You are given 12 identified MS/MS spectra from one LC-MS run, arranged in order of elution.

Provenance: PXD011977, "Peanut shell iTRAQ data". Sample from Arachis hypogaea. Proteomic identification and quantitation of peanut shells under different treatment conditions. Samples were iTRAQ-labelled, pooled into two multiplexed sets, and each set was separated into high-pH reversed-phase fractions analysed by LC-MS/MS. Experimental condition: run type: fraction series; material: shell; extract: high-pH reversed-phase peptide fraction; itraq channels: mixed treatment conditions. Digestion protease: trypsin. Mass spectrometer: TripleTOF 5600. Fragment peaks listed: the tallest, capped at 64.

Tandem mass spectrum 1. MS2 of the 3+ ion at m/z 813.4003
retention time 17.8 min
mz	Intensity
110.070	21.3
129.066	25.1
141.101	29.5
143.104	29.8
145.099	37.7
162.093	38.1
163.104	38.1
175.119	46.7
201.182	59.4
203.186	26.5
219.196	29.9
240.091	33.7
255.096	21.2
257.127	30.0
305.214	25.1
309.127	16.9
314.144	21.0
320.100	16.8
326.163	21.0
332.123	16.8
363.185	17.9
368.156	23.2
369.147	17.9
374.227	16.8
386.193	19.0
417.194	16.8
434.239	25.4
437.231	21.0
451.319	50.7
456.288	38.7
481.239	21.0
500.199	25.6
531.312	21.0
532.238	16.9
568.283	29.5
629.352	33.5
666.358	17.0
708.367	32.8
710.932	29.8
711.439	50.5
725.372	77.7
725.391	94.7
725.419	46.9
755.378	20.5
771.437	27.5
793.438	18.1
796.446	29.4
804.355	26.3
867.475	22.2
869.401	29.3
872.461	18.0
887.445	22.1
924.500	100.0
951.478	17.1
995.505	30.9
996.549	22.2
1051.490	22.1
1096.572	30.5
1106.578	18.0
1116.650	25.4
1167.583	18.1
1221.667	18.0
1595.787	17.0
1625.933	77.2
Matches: {"(+42.01)-MEQQQLQQSGAATAGAAPPVEGAR": "90%"}
Share of listed intensity explained: 21% | Organism: Arachis hypogaea
Peak annotations:
ion	m/z
y1+	175.119
y9++	434.239
y7-NH3+	708.367
y7+	725.391
y8+	796.446
y9+	867.475
y10+	924.500
y21-H2O++	995.505
y12+	1096.572

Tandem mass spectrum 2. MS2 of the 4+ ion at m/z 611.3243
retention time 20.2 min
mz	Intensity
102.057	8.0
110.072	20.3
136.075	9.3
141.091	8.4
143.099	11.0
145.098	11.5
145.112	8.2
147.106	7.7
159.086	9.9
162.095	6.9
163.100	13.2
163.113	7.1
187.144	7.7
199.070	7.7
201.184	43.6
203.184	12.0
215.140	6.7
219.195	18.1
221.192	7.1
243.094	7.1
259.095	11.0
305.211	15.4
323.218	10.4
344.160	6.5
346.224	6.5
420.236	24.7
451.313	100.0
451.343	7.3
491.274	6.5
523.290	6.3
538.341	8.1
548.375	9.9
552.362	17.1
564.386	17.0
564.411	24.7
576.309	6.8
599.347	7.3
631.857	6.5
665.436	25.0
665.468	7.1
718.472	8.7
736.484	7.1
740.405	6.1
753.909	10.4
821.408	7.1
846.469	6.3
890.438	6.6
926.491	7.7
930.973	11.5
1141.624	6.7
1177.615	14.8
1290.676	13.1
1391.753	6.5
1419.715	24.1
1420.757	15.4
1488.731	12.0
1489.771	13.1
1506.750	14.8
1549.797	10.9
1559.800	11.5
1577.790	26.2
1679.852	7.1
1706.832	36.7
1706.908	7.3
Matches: {"(+304.21)-DATNDRVTIESAEATLK(+304.21)": "99%"}
Share of listed intensity explained: 48%
Peak annotations:
ion	m/z
whole tag	305.211
b1+	420.236
y1+	451.313
b2+	491.274
y2+	564.411
y3+	665.436
y4-H2O+	718.472
y4+	736.484
b5+	821.408
b15-H2O++	930.973
b8+	1177.615
b9+	1290.676
b10+	1419.715
b11-H2O+	1488.731
b11-NH3+	1489.771
b11+	1506.750
a12+	1549.797
b12-H2O+	1559.800
b12+	1577.790
b13+	1706.832

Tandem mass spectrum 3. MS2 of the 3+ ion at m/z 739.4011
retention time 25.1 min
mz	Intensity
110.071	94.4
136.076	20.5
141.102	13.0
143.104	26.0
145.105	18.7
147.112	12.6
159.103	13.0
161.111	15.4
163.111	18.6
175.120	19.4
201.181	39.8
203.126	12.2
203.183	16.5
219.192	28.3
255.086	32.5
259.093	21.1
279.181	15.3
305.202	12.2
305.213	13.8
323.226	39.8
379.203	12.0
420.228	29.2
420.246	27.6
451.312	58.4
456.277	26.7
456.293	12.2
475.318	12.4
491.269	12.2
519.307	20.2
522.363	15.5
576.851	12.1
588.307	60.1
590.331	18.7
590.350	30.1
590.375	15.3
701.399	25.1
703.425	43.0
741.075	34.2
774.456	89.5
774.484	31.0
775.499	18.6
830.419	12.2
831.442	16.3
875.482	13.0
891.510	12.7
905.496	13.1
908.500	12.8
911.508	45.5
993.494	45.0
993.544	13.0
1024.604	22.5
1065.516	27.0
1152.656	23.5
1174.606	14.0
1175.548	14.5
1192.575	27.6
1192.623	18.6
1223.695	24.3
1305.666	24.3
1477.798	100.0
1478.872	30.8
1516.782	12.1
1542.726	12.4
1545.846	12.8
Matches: {"(+304.21)-DVAIAHIQAYEIPTASGR": "99%"}
Share of listed intensity explained: 43% | Organism: Arachis hypogaea
Peak annotations:
ion	m/z
imm(H)	110.071
imm(Y)	136.076
y1+	175.120
whole tag	305.213
b1+	420.246
b2+	519.307
y6+	588.307
b3+	590.350
y7+	701.399
b4+	703.425
b5+	774.456
y8+	830.419
b14-NH3++	905.496
b6+	911.508
y9+	993.494
b7+	1024.604
b8+	1152.656
y11-H2O+	1174.606
y11-NH3+	1175.548
y11+	1192.575
b9+	1223.695
y12+	1305.666

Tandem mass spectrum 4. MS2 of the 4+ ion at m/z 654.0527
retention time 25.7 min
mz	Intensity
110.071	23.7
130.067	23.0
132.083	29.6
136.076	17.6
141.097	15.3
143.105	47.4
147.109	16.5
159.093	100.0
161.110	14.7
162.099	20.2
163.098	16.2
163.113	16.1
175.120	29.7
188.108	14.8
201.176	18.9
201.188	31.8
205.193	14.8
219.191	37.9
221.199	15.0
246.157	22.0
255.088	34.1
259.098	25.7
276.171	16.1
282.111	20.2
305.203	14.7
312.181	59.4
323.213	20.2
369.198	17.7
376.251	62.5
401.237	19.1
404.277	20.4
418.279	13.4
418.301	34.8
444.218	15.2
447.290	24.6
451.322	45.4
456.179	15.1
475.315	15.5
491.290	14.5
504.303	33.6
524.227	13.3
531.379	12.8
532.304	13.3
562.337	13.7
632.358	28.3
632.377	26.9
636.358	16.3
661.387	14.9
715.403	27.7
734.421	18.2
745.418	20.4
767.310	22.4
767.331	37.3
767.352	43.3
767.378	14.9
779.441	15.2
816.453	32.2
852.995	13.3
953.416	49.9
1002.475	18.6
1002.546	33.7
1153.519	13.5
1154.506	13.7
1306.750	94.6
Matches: {"(+304.21)-AAGQTWEDPSLAEWPENDHR": "90%"}
Share of listed intensity explained: 31% | Organism: Arachis hypogaea
Peak annotations:
ion	m/z
imm(H)	110.071
imm(W)	159.093
y1+	175.120
y2+	312.181
b1+	376.251
b2+	447.290
b3+	504.303
y4-NH3+	524.227
b4+	632.358
b5-H2O+	715.403
y6+	767.352
y7+	953.416
y9+	1153.519

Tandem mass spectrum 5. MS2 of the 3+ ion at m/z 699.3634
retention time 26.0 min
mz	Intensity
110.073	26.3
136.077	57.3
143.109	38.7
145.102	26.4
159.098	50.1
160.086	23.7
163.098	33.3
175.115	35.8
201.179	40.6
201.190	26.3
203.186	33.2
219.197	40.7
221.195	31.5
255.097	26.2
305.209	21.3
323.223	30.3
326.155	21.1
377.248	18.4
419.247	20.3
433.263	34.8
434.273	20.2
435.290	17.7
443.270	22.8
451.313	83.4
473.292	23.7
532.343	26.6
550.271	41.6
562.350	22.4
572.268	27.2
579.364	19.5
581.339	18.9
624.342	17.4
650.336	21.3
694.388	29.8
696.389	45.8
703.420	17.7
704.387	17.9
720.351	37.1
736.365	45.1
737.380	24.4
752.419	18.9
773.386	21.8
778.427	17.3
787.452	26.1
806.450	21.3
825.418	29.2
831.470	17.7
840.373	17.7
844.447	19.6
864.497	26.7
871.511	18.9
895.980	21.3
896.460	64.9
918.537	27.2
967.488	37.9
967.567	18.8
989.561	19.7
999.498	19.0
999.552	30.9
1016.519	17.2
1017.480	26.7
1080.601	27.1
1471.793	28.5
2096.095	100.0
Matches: {"(+304.21)-RNPNVNTFLSVGGGFGR": "90%"}
Share of listed intensity explained: 8% | Organism: Arachis hypogaea
Peak annotations:
ion	m/z
b5++	443.270
y6+	550.271
b8++	624.342
y8+	736.365
b6+	999.552

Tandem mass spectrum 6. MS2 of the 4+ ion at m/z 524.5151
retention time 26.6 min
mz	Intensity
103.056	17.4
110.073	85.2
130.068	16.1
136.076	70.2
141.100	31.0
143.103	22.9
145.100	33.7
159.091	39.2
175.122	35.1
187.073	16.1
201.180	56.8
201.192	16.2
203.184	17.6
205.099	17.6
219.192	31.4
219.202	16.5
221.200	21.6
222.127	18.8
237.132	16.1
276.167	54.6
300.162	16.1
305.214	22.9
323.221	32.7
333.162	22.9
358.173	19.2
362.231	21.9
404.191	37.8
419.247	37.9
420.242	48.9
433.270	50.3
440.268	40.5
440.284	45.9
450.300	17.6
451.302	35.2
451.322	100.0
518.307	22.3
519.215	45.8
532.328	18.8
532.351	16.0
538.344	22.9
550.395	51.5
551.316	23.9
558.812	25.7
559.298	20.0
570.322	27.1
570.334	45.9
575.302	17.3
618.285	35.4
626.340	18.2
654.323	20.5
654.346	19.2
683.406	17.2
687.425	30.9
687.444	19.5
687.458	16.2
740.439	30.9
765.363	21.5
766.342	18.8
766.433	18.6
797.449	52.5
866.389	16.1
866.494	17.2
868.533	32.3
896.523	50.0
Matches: {"(+304.21)-GAHLGGVYGLTFVDNDR": "99%"}
Share of listed intensity explained: 36%
Peak annotations:
ion	m/z
imm(H)	110.073
imm(Y)	136.076
y1+	175.122
whole tag	305.214
b1+	362.231
y3+	404.191
b2+	433.270
y4+	519.215
b9++	558.812
b3+	570.334
y5+	618.285
b4+	683.406
b5+	740.439
y6+	765.363
b6+	797.449
y7+	866.389
a7+	868.533
b7+	896.523

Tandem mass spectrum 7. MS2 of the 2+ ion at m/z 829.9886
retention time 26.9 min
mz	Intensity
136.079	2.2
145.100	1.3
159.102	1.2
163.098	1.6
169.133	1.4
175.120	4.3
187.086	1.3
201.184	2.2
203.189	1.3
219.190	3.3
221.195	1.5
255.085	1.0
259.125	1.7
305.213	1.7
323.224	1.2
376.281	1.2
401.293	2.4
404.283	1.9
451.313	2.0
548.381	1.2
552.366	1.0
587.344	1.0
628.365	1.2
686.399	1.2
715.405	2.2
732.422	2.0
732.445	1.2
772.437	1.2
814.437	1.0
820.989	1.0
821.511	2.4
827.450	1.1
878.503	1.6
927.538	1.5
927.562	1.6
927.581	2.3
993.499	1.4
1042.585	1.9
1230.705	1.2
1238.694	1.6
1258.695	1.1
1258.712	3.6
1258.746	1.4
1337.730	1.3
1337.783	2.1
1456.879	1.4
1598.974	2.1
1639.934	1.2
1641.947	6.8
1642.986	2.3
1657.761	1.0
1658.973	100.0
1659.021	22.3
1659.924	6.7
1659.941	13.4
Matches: {"(+304.21)-VGRDNLIGEIIR": "90%"}
Share of listed intensity explained: 12% | Organism: Arachis hypogaea
Peak annotations:
ion	m/z
y1+	175.120
whole tag	305.213
a1+	376.281
y3+	401.293
b1+	404.283
y5+	587.344
y11++	628.365
b10++	686.399
b4-NH3+	715.405
b4+	732.422
precursor-H2O++	820.989
y8+	927.562
y9+	1042.585
y11-NH3+	1238.694
b9+	1258.712

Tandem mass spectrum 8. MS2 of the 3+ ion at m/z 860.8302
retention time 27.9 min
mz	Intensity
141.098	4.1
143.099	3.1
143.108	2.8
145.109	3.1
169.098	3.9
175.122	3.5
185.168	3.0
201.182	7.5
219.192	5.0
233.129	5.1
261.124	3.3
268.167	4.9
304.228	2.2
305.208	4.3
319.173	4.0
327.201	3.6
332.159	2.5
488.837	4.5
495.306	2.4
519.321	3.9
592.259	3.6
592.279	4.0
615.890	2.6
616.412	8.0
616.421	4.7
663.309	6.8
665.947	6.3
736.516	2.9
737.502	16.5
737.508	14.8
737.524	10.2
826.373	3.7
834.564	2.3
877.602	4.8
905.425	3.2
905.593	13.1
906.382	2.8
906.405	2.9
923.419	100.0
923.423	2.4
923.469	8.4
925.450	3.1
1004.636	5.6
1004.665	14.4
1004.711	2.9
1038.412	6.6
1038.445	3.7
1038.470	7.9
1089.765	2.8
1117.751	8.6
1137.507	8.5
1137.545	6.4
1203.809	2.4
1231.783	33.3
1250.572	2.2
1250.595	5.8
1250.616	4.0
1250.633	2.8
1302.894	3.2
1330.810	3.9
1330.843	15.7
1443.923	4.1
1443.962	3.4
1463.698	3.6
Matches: {"(+304.21)-K(+304.21)PAVINVIVDPYAGSESGR": "99%"}
Share of listed intensity explained: 41%
Peak annotations:
ion	m/z
y1+	175.122
PAV internal	268.167
y3+	319.173
VIN internal	327.201
y7++	332.159
y6+	592.259
b6++	616.412
y7+	663.309
b7++	665.947
b1+	737.508
y8+	826.373
b2+	834.564
a3+	877.602
y9-H2O+	905.425
b3+	905.593
y9-NH3+	906.405
y9+	923.423
b4+	1004.665
y10+	1038.445
b5+	1117.751
y11+	1137.507
b6+	1231.783
y12+	1250.595
b7+	1330.843
b8+	1443.962
y14+	1463.698

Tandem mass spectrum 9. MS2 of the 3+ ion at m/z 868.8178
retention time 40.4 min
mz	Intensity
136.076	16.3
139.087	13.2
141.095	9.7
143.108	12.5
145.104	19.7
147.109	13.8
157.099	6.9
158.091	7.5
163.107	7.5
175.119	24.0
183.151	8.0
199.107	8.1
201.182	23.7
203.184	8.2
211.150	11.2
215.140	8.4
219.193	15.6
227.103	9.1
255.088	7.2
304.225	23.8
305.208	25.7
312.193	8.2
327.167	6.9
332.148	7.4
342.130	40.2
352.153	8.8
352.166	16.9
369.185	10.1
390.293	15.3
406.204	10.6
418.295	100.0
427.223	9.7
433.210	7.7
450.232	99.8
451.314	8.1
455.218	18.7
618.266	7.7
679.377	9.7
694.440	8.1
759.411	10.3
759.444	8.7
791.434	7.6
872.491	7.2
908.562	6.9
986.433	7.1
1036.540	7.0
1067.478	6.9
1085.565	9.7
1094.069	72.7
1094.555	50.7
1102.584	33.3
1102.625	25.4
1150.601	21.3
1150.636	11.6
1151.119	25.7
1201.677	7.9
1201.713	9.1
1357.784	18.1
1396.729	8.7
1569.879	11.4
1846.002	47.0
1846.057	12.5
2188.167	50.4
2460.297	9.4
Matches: {"(+304.21)-LPEDLYPDRVPITIIDTSSR": "99%"}
Share of listed intensity explained: 50%
Peak annotations:
ion	m/z
imm(Y)	136.076
y1-NH3+	158.091
y1+	175.119
PE-CO internal	199.107
IT internal	215.140
PE internal	227.103
PIT internal	312.193
PED internal	342.130
PDR internal	369.185
b1+	418.295
y4-NH3+	433.210
y4+	450.232
PEDL internal	455.218
b4+	759.411
y7+	791.434
b5+	872.491
y18-H2O++	1036.540
y10-NH3+	1085.565
y19++	1094.069
y10+	1102.625
y11+	1201.677
y12+	1357.784
y14+	1569.879
y16+	1846.002

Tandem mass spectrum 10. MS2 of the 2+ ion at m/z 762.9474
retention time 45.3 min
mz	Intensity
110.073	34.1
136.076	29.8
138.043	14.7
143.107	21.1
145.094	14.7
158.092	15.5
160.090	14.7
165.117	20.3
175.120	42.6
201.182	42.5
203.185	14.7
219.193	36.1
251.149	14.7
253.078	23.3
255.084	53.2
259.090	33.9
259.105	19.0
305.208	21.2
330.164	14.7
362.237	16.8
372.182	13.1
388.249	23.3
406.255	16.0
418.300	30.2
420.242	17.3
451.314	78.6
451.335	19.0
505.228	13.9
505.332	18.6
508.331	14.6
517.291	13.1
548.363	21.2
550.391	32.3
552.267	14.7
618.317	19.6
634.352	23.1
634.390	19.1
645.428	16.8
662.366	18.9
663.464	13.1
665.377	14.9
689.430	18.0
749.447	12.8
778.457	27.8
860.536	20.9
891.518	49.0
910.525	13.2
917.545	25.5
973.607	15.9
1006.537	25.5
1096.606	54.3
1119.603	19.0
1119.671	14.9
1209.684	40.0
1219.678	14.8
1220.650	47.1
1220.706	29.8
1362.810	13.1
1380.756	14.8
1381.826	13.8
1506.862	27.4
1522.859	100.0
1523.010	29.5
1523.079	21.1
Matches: {"(+304.21)-TIDILLYVDR": "99%"}
Share of listed intensity explained: 20%
Peak annotations:
ion	m/z
imm(Y)	136.076
y1-NH3+	158.092
y1+	175.120
whole tag	305.208
y3-NH3+	372.182
b1+	406.255
y4+	552.267
b3+	634.352
y6+	778.457
b5+	860.536
y7+	891.518
b6+	973.607
y8+	1006.537

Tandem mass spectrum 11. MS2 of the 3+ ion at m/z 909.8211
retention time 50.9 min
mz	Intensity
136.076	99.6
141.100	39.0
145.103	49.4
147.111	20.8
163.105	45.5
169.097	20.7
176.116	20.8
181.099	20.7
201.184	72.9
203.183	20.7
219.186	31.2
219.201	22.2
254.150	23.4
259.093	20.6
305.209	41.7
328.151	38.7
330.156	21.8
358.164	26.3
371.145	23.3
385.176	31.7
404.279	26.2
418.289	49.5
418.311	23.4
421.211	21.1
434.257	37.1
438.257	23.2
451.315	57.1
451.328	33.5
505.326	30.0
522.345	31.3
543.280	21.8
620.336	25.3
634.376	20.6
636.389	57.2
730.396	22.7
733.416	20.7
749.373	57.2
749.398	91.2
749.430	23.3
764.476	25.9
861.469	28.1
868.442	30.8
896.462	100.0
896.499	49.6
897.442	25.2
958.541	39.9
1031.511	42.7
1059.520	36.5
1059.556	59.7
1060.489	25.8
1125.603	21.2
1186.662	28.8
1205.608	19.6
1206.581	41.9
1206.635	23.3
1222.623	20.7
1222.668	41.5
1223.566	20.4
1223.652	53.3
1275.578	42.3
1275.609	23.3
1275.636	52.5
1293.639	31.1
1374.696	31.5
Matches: {"(+304.21)-LSEDFYFSVLPTEMQNAK(+304.21)": "99%"}
Share of listed intensity explained: 37%
Peak annotations:
ion	m/z
imm(Y)	136.076
whole tag	305.209
PTE internal	328.151
b1+	418.289
y1+	451.315
b2+	505.326
y2+	522.345
b3+	634.376
y3+	636.389
b4+	749.398
b5+	896.462
b6+	1059.520
y7+	1125.603
y8-NH3+	1205.608
b7+	1206.581
y8+	1222.623
b8-H2O+	1275.609
b8+	1293.639
b9-H2O+	1374.696

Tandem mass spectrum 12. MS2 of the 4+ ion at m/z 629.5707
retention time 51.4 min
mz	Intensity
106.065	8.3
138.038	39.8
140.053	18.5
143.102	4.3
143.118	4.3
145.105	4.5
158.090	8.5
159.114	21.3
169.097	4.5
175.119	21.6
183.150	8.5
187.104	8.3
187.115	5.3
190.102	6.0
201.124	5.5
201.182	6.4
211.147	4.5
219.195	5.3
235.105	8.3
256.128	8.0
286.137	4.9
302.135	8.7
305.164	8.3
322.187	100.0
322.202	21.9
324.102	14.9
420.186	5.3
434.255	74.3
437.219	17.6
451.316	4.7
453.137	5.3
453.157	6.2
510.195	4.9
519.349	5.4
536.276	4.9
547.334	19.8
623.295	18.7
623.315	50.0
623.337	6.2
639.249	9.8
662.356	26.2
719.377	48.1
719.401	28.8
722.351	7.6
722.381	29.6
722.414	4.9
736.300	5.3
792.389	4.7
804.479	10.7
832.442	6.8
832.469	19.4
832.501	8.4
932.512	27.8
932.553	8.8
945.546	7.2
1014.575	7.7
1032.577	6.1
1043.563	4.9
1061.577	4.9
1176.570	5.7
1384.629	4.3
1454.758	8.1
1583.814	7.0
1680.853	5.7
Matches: {"(+304.21)-SSDILPEGLTHELPVADDFR": "90%"}
Share of listed intensity explained: 21% | Organism: Arachis hypogaea
Peak annotations:
ion	m/z
y1-NH3+	158.090
y1+	175.119
y2-NH3+	305.164
y2+	322.187
y3-NH3+	420.186
y3+	437.219
y6+	722.351
b11+	1454.758
b12+	1583.814